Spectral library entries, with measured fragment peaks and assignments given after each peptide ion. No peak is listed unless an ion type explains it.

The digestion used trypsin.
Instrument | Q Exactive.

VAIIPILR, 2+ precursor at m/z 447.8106
• 143.118   23 <a2>
• 171.113   31 <b2>
• 175.119   15 <y1>
• 211.144   4 <internal IP>
• 249.673   11 <y4++>
• 271.176   3 <y2-NH3>
• 284.196   19 <b3>
• 481.311   8 <y4-NH3>
• 498.340   100 <y4>
• 611.423   34 <y5>
• 724.508   42 <y6>
• 795.545   22 <y7>
Confidence: near certain, 99%